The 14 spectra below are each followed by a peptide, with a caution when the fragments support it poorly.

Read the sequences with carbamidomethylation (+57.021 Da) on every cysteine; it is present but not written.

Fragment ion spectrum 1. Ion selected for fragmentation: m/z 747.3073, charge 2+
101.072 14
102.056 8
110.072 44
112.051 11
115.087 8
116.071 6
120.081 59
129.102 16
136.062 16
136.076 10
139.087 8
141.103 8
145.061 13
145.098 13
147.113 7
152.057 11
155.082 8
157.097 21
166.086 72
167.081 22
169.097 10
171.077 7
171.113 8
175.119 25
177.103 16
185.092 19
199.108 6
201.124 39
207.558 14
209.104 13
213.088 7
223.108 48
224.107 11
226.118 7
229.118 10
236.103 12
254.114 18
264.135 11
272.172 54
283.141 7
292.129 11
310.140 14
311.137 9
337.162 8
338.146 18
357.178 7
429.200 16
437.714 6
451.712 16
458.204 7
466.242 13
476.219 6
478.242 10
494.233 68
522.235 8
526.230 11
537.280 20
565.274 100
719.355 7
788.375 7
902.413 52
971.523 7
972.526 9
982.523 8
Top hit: DIQHAPGS[+79.9663]NPSSGF - high; or DIQHAPGSNPS[+79.9663]SGF - very low
The site of the modification is ambiguous.
Elemental formula: C60H89N18O25P; Theoretical neutral mass: 1492.5984 Da; Precursor error: +1.1 ppm; Measured neutral mass: 1492.600 Da
Identified fragments, taking the likeliest candidate:
166.086  y1
223.108  y2
310.140  y3
229.118  b2
357.178  b3
494.233  b4
565.274  b5
719.355  b7
292.129  y3-H2O
476.219  b4-H2O
788.375  b8-H3PO4
902.413  b9-H3PO4
451.712  b9-H3PO4(2+)
201.124  a2
466.242  a4
537.280  a5
141.103  int(AP-CO)
145.061  int(SG)
155.082  int(PG)
157.097  int(PS-CO)
167.081  int(PS-H2O)
169.097  int(AP)
185.092  int(PS)
209.104  int(HA)
226.118  int(APG)
337.162  int(QHA)
101.072  Q immonium
110.072  H immonium
120.081  F immonium

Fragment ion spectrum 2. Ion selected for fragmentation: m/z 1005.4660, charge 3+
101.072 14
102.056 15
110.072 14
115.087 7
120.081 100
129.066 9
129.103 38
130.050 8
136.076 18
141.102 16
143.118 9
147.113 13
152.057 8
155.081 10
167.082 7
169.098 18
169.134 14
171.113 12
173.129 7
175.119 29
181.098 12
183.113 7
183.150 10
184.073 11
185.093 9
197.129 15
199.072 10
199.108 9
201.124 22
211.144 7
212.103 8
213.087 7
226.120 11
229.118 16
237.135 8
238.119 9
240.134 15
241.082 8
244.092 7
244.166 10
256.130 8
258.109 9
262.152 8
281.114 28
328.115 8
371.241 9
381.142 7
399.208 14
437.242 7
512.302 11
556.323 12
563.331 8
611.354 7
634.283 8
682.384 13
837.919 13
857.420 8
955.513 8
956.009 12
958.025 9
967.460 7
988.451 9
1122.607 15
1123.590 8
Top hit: no confident match
Measured neutral mass: 3013.376 Da

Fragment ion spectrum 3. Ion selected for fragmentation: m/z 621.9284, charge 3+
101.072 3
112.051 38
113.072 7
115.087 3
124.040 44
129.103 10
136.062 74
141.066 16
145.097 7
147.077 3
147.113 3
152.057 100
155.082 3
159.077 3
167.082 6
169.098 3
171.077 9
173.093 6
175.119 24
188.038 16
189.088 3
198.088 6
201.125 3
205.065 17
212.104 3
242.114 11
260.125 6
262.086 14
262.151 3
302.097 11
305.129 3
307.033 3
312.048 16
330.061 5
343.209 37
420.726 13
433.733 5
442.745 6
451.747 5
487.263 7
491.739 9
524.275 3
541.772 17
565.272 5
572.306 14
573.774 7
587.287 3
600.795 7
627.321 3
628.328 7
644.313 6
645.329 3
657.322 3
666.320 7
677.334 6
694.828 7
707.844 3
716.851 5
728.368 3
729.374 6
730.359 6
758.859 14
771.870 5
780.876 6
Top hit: GM[+15.9949]GATSASSDGSGRTT[+79.9663]PAR via the M+1 peak - very low; or GM[+15.9949]GATSASS[+79.9663]DGSGRTTPAR via the M+1 peak - very low; or GM[+15.9949]GATSAS[+79.9663]SDGSGRTTPAR via the M+1 peak - very low; or GM[+15.9949]GATSASSDGS[+79.9663]GRTTPAR via the M+1 peak - very low
The site of the modification is ambiguous.
Measured neutral mass: 1862.763 Da (M+1 peak)
Identified fragments, taking the likeliest candidate:
175.119  y1
343.209  y3
205.065  b2
262.086  b3
442.745  y9-H3PO4(2+)
587.287  y12-H3PO4(2+)
666.320  y14-H3PO4(2+)
716.851  y15-H3PO4(2+)
780.876  y17-H3PO4(2+)
141.066  b2-CH4SO
198.088  b3-CH4SO

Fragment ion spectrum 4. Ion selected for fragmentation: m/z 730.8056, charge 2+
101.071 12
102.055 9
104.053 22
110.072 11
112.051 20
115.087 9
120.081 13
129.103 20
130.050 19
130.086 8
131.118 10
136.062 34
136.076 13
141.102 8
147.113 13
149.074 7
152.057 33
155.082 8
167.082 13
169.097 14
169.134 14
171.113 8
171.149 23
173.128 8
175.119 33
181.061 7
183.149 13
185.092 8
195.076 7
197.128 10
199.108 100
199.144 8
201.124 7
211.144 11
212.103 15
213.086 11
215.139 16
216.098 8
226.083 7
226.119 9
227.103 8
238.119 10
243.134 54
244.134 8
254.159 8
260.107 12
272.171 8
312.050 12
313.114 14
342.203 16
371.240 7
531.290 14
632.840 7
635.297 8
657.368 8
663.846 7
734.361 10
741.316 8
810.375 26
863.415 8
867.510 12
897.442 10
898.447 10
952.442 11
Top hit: TPS[+79.9663]AASMVSQMNR via the M+1 peak - low; or TPSAAS[+79.9663]MVSQMNR via the M+1 peak - very low
The site of the modification is ambiguous.
Measured neutral mass: 1459.597 Da (M+1 peak)
Identified fragments, taking the likeliest candidate:
175.119  y1
635.297  y5
734.361  y6
952.442  y8
199.108  b2
171.113  a2
101.071  Q immonium
104.053  M immonium

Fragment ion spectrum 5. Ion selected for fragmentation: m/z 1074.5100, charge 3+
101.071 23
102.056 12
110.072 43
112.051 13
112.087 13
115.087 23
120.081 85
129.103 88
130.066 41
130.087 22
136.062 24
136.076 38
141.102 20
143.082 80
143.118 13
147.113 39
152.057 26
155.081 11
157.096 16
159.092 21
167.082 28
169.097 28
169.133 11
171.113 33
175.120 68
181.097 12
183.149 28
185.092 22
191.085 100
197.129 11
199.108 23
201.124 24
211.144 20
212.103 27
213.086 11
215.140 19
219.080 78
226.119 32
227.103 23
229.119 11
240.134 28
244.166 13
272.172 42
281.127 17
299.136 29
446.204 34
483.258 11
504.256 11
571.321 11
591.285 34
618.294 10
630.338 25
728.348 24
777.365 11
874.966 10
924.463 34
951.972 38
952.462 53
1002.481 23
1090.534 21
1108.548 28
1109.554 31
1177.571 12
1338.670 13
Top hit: SMLDPSNFILTPNGTGGNKS[+79.9663]PSPVHSGGGSAR via the M+2 peak - moderate; or SMLDPSNFILTPNGTGGNKSPS[+79.9663]PVHSGGGSAR via the M+2 peak - very low
The site of the modification is ambiguous.
Measured neutral mass: 3220.508 Da (M+2 peak)
Identified fragments, taking the likeliest candidate:
175.120  y1
504.256  y6
591.285  y7
728.348  y8
924.463  y10
1108.548  y12
219.080  b2
1090.534  y12-H2O
1177.571  y13-H3PO4
951.972  y21-H3PO4(2+)
1002.481  y22-H3PO4(2+)
191.085  a2
281.127  int(PSN-H2O)
299.136  int(PSN)
446.204  int(PSNF)
110.072  H immonium
112.087  R-NH3 immonium
120.081  F immonium
1109.554  y12 13C

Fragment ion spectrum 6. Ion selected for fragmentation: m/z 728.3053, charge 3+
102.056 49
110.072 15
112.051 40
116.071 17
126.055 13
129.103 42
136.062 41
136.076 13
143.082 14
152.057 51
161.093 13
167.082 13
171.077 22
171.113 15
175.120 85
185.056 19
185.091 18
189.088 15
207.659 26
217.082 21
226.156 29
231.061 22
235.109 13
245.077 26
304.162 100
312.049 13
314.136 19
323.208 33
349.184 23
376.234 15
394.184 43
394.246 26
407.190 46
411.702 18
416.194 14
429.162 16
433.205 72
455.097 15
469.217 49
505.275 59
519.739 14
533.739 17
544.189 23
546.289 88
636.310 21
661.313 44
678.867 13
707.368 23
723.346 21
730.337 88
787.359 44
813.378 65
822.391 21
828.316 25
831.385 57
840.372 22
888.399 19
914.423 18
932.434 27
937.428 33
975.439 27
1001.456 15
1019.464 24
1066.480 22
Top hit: PPKAPTDDDESTTS[+79.9663]DIEER - very high
Elemental formula: C85H136N23O42P; Theoretical neutral mass: 2181.8951 Da; Precursor error: -0.5 ppm; Measured neutral mass: 2181.894 Da
Identified fragments:
175.120  y1
304.162  y2
433.205  y3
546.289  y4
661.313  y5
828.316  y6
323.208  b3
394.246  b4
707.368  b7
411.702  b8(2+)
937.428  b9
469.217  b9(2+)
1066.480  b10
533.739  b10(2+)
730.337  y6-H3PO4
831.385  y7-H3PO4
416.194  y7-H3PO4(2+)
932.434  y8-H3PO4
1019.464  y9-H3PO4
376.234  b4-H2O
161.093  int(ST-CO)
171.077  int(ST-H2O)
189.088  int(ST)
217.082  int(TD)
226.156  int(PK)
231.061  int(DD)
245.077  int(DE)
314.136  int(PTD)
429.162  int(PTDD)
544.189  int(PTDDD)
102.056  E immonium

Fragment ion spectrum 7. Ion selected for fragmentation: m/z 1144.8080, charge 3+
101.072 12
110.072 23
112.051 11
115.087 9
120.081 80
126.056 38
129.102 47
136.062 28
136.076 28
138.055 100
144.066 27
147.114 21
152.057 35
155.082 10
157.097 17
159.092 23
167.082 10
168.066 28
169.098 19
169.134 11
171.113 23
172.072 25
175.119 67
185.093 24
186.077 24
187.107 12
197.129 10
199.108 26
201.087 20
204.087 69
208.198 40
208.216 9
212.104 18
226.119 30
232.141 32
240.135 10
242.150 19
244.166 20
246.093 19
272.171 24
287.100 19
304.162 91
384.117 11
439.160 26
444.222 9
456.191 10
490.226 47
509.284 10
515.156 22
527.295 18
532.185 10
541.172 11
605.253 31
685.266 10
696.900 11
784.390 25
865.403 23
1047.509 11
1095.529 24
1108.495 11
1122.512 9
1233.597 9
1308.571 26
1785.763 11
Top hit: NGDNMAVDSDVSTAVAGS[+79.9663]VHDGEEQFIDADER via the M+2 peak - moderate; or NGDNMAVDSDVS[+79.9663]TAVAGSVHDGEEQFIDADER via the M+2 peak - very low
The site of the modification is ambiguous.
Measured neutral mass: 3431.402 Da (M+2 peak)
Identified fragments, taking the likeliest candidate:
175.119  y1
304.162  y2
490.226  y4
605.253  y5
865.403  y7
1122.512  y9
1308.571  y11
172.072  b2
287.100  b3
532.185  b5
1785.763  y16-H3PO4
384.117  b4-NH3
515.156  b5-NH3
685.266  b7-NH3
242.150  int(AVA)
439.160  int(HDGE)
101.072  Q immonium
110.072  H immonium
120.081  F immonium

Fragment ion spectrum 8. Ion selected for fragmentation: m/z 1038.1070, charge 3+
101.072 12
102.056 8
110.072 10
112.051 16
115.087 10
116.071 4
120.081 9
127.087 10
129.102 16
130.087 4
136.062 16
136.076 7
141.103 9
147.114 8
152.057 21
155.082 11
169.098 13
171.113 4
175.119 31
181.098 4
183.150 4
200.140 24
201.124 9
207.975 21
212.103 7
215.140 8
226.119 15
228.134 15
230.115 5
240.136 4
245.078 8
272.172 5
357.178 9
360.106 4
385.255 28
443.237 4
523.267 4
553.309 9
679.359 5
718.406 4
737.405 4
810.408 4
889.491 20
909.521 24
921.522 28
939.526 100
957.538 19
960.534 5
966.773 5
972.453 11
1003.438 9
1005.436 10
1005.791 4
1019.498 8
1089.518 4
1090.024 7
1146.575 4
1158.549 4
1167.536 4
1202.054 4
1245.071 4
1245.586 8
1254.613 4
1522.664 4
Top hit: no reliable match
Measured neutral mass: 3111.299 Da

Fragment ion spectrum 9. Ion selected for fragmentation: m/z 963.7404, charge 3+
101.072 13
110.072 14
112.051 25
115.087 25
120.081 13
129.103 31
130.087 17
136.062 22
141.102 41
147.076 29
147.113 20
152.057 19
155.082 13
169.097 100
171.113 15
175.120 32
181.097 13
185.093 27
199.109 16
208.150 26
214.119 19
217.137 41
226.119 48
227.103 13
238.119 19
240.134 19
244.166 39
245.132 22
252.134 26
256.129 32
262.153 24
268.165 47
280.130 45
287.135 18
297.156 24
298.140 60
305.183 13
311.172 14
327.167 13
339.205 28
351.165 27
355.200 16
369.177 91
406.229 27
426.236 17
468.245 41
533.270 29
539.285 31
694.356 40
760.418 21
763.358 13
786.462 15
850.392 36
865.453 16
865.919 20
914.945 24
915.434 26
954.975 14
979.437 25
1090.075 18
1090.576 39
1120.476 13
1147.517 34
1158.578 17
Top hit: MLTTSSGLMT[+79.9663]PTGTTT[+79.9663]PAESTEAAESR via the M+1 peak - very low; or MLTTS[+79.9663]SGLMT[+79.9663]PTGTTTPAESTEAAESR via the M+1 peak - very low; or MLTTS[+79.9663]SGLMTPTGTTT[+79.9663]PAESTEAAESR via the M+1 peak - very low; or MLTTSSGLMTPTGTT[+79.9663]T[+79.9663]PAESTEAAESR via the M+1 peak - very low
The site of the modification is ambiguous.
Measured neutral mass: 2888.199 Da (M+1 peak)
Identified fragments, taking the likeliest candidate:
175.120  y1
262.153  y2
533.270  y5
763.358  y7
850.392  y8
979.437  y9
1147.517  y11
245.132  b2
217.137  a2

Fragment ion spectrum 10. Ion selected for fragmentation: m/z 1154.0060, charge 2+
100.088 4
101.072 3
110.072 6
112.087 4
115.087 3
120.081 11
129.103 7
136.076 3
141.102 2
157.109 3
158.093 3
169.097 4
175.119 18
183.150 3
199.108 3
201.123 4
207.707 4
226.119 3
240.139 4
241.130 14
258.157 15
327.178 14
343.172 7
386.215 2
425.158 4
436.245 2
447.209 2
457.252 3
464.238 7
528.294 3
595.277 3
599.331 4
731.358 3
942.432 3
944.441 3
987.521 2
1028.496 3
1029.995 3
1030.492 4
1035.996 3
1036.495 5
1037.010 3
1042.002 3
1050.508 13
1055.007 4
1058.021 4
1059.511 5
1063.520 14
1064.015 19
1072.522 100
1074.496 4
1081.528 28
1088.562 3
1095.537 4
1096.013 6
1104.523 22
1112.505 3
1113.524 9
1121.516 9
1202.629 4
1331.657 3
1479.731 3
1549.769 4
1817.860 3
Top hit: TRS[+79.9663]HMAFENTSTSIAAAQM[+15.9949]R via the M+1 peak - low; or T[+79.9663]RSHMAFENTSTSIAAAQM[+15.9949]R via the M+1 peak - very low
The site of the modification is ambiguous.
Measured neutral mass: 2305.997 Da (M+1 peak)
Identified fragments, taking the likeliest candidate:
175.119  y1
258.157  b2
425.158  b3
157.109  y1-H2O
158.093  y1-NH3
386.215  y3-CH4SO
457.252  y4-CH4SO
987.521  y10-CH4SO
1088.562  y11-CH4SO
1331.657  y13-CH4SO
1549.769  y15-CH4SO
1817.860  y17-CH4SO
241.130  b2-NH3
327.178  b3-H3PO4
464.238  b4-H3PO4
595.277  b5-H3PO4
942.432  b8-H3PO4
1104.523  p-H3PO4(2+)
101.072  Q immonium
110.072  H immonium
112.087  R-NH3 immonium
120.081  F immonium

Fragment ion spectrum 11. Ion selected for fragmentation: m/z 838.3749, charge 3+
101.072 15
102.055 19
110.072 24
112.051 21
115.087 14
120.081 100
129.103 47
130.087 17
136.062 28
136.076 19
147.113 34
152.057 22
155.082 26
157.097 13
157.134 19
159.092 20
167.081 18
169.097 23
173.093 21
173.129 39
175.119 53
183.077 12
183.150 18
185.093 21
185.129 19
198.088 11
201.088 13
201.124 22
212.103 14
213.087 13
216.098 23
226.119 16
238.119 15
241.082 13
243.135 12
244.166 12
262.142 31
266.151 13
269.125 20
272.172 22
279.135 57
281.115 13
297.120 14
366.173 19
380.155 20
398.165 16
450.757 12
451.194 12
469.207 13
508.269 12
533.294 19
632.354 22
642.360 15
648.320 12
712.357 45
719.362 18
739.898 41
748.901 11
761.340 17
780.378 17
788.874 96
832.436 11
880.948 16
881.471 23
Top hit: EANTALEFN[+0.9840]PPAS[+79.9663]QEIADASIDK via the M+1 peak - high; or EANTALEFNPPAS[+79.9663]QEIADASIDK via the M+2 peak - very low
Deamidation and a 13C precursor both add about 1 Da.
Elemental formula: C104H163N26O44P; Theoretical neutral mass: 2511.1054 Da; Measured neutral mass: 2512.103 Da (M+1 peak)
Identified fragments, taking the likeliest candidate:
147.113  y1
262.142  y2
533.294  y5
648.320  y6
719.362  y7
832.436  y8
761.340  y14(2+)
201.088  b2
129.103  y1-H2O
130.087  y1-NH3
712.357  y14-H3PO4(2+)
183.077  b2-H2O
297.120  b3-H2O
398.165  b4-H2O
469.207  b5-H2O
102.055  a1
173.093  a2
266.151  int(PPA)
101.072  Q immonium
120.081  F immonium

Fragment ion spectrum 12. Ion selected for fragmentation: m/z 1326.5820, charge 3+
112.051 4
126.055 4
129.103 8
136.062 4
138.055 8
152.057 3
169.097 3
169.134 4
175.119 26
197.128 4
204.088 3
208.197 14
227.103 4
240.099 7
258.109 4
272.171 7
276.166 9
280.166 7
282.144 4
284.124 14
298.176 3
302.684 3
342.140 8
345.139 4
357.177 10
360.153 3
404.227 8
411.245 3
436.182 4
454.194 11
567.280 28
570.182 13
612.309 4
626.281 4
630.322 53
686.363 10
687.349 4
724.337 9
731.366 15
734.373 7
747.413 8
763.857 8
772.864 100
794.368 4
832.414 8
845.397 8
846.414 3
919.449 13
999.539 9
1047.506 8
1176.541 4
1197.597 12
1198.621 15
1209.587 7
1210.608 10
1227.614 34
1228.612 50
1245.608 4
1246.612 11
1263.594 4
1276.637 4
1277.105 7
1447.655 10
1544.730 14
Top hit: S[+79.9663]TSVDLPSLGQEGM[+15.9949]EYANITENPPSSEQSTTPEQTR via the M+1 peak - very low; or STS[+79.9663]VDLPSLGQEGM[+15.9949]EYANITENPPSSEQSTTPEQTR via the M+1 peak - very low; or ST[+79.9663]SVDLPSLGQEGM[+15.9949]EYANITENPPSSEQSTTPEQTR via the M+1 peak - very low
The site of the modification is ambiguous.
Measured neutral mass: 3976.724 Da (M+1 peak)
Identified fragments, taking the likeliest candidate:
175.119  y1
276.166  y2
404.227  y3
630.322  y5
731.366  y6
832.414  y7
919.449  y8
1047.506  y9
1176.541  y10
1263.594  y11
1447.655  y13
724.337  y13(2+)
1544.730  y14
772.864  y14(2+)
570.182  b5
612.309  y5-H2O
763.857  y14-H2O(2+)
258.109  b3-H3PO4
357.177  b4-H3PO4
227.103  int(PE)
280.166  int(LPS-H2O)
282.144  int(PPS)
298.176  int(LPS)
345.139  int(TEN)
626.281  int(PPSSEQ)

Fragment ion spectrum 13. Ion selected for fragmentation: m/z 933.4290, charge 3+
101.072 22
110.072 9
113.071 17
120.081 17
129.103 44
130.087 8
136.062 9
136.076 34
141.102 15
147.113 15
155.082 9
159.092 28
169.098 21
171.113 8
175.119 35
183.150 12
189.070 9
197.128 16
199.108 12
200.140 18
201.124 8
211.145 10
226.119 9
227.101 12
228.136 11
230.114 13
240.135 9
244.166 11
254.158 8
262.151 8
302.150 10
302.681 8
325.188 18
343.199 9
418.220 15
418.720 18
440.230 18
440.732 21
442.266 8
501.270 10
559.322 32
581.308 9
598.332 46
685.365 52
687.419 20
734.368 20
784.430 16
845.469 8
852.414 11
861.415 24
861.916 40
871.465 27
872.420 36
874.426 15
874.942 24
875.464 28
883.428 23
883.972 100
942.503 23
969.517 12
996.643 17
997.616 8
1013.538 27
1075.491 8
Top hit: GMSSGWSS[+79.9663]PRPPSNLYAASVSPPTAGR via the M+1 peak - very low; or GMSS[+79.9663]GWSSPRPPSNLYAASVSPPTAGR via the M+1 peak - very low; or GMS[+79.9663]SGWSSPRPPSNLYAASVSPPTAGR via the M+1 peak - very low; or GMSSGWS[+79.9663]SPRPPSNLYAASVSPPTAGR via the M+1 peak - very low
The site of the modification is ambiguous.
Measured neutral mass: 2797.265 Da (M+1 peak)
Identified fragments, taking the likeliest candidate:
175.119  y1
598.332  y6
685.365  y7
784.430  y8
871.465  y9
942.503  y10
1013.538  y11
969.517  y19(2+)
189.070  b2
581.308  y6-NH3
230.114  int(AAS)
136.076  Y immonium
159.092  W immonium

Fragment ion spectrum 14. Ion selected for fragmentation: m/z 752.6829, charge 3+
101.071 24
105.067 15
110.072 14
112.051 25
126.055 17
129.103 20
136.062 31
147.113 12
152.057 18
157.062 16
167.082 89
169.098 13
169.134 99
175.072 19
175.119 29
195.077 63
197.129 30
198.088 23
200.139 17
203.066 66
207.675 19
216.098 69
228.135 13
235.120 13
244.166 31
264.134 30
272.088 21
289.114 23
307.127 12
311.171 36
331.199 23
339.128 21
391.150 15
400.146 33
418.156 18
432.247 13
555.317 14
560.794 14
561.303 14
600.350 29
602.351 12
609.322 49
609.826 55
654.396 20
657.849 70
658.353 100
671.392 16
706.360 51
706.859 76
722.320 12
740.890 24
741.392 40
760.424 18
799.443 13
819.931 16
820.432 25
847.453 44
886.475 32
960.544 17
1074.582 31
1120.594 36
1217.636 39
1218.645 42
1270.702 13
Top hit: QSS[+79.9663]AAGQAGM[+15.9949]PVNLSGTGLTSPK via the M+1 peak - high; or QS[+79.9663]SAAGQAGM[+15.9949]PVNLSGTGLTSPK via the M+1 peak - very low
The site of the modification is ambiguous.
Elemental formula: C89H152N27O37PS; Theoretical neutral mass: 2254.0301 Da; Measured neutral mass: 2255.027 Da (M+1 peak)
Identified fragments, taking the likeliest candidate:
147.113  y1
244.166  y2
331.199  y3
432.247  y4
602.351  y6
760.424  y8
847.453  y9
960.544  y10
1074.582  y11
1270.702  y13
216.098  b2
129.103  y1-H2O
198.088  b2-H2O
101.071  a1

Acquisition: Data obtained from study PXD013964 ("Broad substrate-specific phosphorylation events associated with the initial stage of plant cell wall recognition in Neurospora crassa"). Material from Neurospora crassa was analysed. Proteins were subjected to digestion with trypsin. The instrument used was Q Exactive.